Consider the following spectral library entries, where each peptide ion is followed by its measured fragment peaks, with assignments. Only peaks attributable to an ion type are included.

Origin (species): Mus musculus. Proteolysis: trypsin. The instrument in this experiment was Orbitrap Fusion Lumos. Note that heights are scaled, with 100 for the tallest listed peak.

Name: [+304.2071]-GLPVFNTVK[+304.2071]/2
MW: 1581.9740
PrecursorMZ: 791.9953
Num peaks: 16
305.215 17 tag ion
362.236 92 b1
447.325 48 a2
451.319 68 y1
475.320 100 b2
550.389 25 y2
643.447 11 a4
651.434 35 y3
658.353 9 internal PVFNTV
671.440 35 b4
765.476 22 y4
818.508 17 b5
912.548 23 y5
932.551 17 b6
1033.601 13 b7
1108.667 50 y7
Assignment confidence: 99%

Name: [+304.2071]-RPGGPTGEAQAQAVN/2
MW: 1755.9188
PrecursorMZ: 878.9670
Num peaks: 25
143.118 6 internal AV-CO
171.112 5 internal AV
200.102 14 internal AQ
232.129 7 y2
271.140 10 internal AQA
305.215 5 tag ion
328.161 5 internal QAQ
461.316 13 b1
719.374 7 b12-NH3++
754.892 11 b13-NH3++
812.940 5 b14++
1028.582 6 a8
1039.552 5 b8-NH3
1056.574 34 b8
1099.610 5 a9
1127.611 21 b9
1227.676 32 a10
1255.670 80 b10
1296.621 5 y14
1298.711 38 a11
1326.708 64 b11
1426.771 44 a12
1454.766 100 b12
1497.800 12 a13
1525.802 48 b13
Assignment confidence: 99%

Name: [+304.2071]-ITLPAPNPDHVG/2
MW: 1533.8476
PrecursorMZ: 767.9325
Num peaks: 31
110.071 79 Imm-H
169.096 9 internal PA
209.139 15 internal HV-CO
212.103 35 internal PN
237.134 33 internal HV
305.214 22 tag ion
312.166 33 y3
350.145 26 internal PDH
390.303 14 a1
418.298 50 b1
424.181 16 internal PNPD
449.211 10 internal PDHV
501.335 7 b2-H2O
519.346 50 b2
524.247 36 y5
561.242 16 internal PNPDH
592.272 11 internal PAPNPD
604.435 13 a3
614.419 16 b3-H2O
632.430 100 b3
660.306 10 internal PNPDHV
729.481 12 b4
735.341 23 y7
772.526 10 a5
800.520 86 b5
903.431 16 y9
1011.614 35 b7
1117.557 12 y11
1223.693 37 b9
1332.759 12 a10
1360.756 27 b10
Assignment confidence: 99%

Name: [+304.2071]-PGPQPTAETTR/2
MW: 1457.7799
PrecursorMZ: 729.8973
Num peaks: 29
112.087 5 Imm-R-NH3
158.092 20 y1-NH3
175.118 55 y1
259.140 10 y2-NH3
276.166 12 y2
305.214 83 tag ion
360.188 10 y3-NH3
374.273 9 a1
377.213 40 y3
380.192 15 internal GPQP
399.186 15 internal PTAE
452.227 7 y8++
459.288 60 b2
500.234 8 internal PTAET
506.252 8 y4
577.293 12 y5
656.405 15 a4
660.327 15 y6-H2O
678.333 9 y6
684.398 100 b4
758.367 10 y7-NH3
775.393 95 y7
882.499 21 b6
903.452 10 y8
953.537 8 b7
983.478 11 y9-NH3
1000.503 59 y9
1057.525 46 y10
1082.578 18 b8
Assignment confidence: 99%